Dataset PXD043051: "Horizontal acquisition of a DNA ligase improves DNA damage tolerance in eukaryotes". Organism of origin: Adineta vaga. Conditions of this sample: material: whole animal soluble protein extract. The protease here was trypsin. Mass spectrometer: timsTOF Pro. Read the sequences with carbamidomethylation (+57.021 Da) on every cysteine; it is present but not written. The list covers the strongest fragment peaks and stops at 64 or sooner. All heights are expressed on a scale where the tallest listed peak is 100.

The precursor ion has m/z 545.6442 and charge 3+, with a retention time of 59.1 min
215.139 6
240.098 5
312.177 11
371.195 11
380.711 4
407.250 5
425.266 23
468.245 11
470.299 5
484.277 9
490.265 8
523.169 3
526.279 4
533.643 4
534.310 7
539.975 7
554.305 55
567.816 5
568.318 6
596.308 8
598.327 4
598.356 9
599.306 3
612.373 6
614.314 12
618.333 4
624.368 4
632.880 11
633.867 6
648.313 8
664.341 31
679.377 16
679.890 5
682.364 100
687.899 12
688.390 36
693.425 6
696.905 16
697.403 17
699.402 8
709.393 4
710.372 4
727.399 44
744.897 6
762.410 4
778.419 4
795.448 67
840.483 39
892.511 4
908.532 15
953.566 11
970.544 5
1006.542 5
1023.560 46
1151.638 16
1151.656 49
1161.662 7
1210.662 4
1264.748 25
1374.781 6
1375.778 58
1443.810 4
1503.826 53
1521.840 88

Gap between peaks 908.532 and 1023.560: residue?
The spacing of 115.028 matches aspartate (D), whose residue mass is 115.027.

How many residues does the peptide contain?
A total of 13 residues.

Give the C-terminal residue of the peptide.
It is arginine (R).

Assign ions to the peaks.
215.139 a2
312.177 y2
371.195 b3
407.250 y3-H2O
425.266 y3
470.299 int. IKDI
484.277 b4
539.975 prec-NH3^3
554.305 y4
567.816 y9-NH3^2
568.318 y9-NH3^2 isotope
612.373 b5
682.364 y5
687.899 y11-H2O^2
688.390 y11-NH3^2
696.905 y11^2
697.403 y11^2 isotope
699.402 a6
709.393 b6-H2O
710.372 b6-NH3
727.399 b6
778.419 y6-NH3
795.448 y6
840.483 b7
908.532 y7
953.566 b8
1006.542 y8-NH3
1023.560 y8
1151.656 y9
1210.662 b10
1264.748 y10
1374.781 y11-H2O
1375.778 y11-NH3
1503.826 y12-H2O
1521.840 y12

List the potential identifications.
IEQIKDILQEIHR (prob. 0.99)

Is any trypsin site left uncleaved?
Yes; the enzyme missed 1, after K5.

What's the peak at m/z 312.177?
That's y2 at m/z 312.177, in other words the last 2 residues (HR), charge 1+.

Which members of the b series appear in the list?
b3, b4, b5, b6, b7, b8 and b10.

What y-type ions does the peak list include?
y2, y3, y4, y5, y6, y7, y8, y9, y10, y11 and y12.